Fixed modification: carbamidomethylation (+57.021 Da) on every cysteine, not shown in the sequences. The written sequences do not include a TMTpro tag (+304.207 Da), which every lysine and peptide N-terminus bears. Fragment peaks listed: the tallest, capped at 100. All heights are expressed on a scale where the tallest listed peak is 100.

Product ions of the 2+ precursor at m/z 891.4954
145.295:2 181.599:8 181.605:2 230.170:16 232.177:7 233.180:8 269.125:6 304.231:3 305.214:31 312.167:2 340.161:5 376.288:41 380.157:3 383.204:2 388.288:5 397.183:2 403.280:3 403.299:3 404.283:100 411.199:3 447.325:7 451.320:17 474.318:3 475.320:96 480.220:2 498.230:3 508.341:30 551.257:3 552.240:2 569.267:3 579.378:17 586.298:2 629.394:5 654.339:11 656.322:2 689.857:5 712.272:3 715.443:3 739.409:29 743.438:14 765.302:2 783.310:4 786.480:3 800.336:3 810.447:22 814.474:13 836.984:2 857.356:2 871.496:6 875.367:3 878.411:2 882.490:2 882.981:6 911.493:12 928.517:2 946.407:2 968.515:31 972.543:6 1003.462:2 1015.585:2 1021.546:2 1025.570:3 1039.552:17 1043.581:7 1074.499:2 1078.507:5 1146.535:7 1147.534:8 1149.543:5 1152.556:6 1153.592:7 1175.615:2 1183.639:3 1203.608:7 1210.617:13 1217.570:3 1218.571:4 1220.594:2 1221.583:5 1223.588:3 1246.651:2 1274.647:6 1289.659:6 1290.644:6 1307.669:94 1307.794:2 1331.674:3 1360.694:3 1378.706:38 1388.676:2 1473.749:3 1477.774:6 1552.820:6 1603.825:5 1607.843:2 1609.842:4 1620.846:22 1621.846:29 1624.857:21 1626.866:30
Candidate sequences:
1) VAPGNAGTACAGK, confident
Modifications: only the fixed ones
Calculated monoisotopic mass: 1780.9751 Da
Backbone bonds with an ion: 12 of 12
Organism: Mus musculus
Termini: one end was not made by the enzyme
Residues the ladder does not order: none
Ions assigned:
451.320 → y1
508.341 → y2
579.378 → y3
739.409 → y4
810.447 → y5
911.493 → y6
968.515 → y7
1039.552 → y8
1153.592 → y9
1210.617 → y10
1307.669 → y11
654.339 → y11^2
1378.706 → y12
689.857 → y12^2
404.283 → b1
475.320 → b2
629.394 → b4
743.438 → b5
814.474 → b6
871.496 → b7
972.543 → b8
1043.581 → b9
1203.608 → b10
1274.647 → b11
1331.674 → b12
1021.546 → y8-H2O
1289.659 → y11-H2O
1290.644 → y11-NH3
1360.694 → y12-H2O
1025.570 → b9-H2O
376.288 → a1
447.325 → a2
715.443 → a5
786.480 → a6
1015.585 → a9
1175.615 → a10
1246.651 → a11
882.490 → parent-H2O^2
882.981 → parent-NH3^2
269.125 → internal PGN
340.161 → internal APGN
397.183 → internal PGNAG
498.230 → internal PGNAGT
305.214 → whole tag

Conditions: The sample was taken from Mus musculus. Conditions of this sample: multiplex: pooled TMTpro-16plex channels of mixed experimental conditions. Proteolytic enzyme: trypsin. MS/MS on Orbitrap Eclipse, fragmentation by HCD.